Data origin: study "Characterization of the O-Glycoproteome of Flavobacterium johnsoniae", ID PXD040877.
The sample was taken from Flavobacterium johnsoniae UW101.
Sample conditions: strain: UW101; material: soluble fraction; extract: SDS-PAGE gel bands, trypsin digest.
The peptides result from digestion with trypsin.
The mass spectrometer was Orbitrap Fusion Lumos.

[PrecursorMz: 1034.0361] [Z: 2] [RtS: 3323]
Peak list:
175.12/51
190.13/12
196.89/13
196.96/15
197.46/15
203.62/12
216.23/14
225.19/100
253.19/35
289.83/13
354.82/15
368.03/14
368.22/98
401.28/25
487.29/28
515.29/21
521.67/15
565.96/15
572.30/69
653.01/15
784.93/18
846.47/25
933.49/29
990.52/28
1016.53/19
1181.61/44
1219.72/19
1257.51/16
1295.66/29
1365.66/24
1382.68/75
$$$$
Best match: [+26.0157]-ILDFGLSNFTSSQTELIR
Posterior probability: 0.90
PTMs: an acetaldehyde adduct on the N-terminus; Monoisotopic mass: 2066.0684 Da; Error: -5.2 ppm; Bond coverage: 11 of 17; Source protein: Aldo/keto reductase (Fjoh_0714, A5FM22); Residues: 147-164; Organism: Flavobacterium johnsoniae; Precursor neutral mass: 2066.058 Da; Order taken from the database: I1-L2, F9-T10, S12-E15
Assigned peaks:
* 175.12 = y1
* 225.19 = a2
* 253.19 = b2
* 368.22 = b3
* 401.28 = y3
* 487.29 = a4
* 515.29 = b4
* 572.30 = b5
* 846.47 = y7
* 933.49 = y8
* 1016.53 = y9-H2O
* 1181.61 = y10
* 1295.66 = y11
* 1365.66 = y12-NH3
* 1382.68 = y12